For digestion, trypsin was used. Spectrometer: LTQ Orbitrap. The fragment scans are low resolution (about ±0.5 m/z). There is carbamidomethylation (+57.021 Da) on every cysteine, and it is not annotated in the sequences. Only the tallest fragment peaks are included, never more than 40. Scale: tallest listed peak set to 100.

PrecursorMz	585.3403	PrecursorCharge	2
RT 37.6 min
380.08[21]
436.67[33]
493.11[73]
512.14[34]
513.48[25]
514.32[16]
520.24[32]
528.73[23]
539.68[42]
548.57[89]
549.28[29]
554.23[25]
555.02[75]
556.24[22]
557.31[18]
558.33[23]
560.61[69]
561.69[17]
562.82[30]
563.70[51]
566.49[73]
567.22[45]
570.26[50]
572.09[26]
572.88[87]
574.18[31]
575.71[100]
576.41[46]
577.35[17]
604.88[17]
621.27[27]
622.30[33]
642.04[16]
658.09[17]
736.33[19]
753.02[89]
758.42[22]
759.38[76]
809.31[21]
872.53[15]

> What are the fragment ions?
y(5) = 493.11; y(6) = 622.30; y(7) = 759.38; y(8) = 872.53; y(10)++ = 528.73; p-H2O++ = 576.41

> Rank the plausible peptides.
LALLHEGTGPR[Label:13C(6)], probability 0.99

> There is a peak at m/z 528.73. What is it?
The peak at m/z 528.73 is the ion y(10)++, which here means the last 10 residues (ALLHEGTGPR), charge 2+.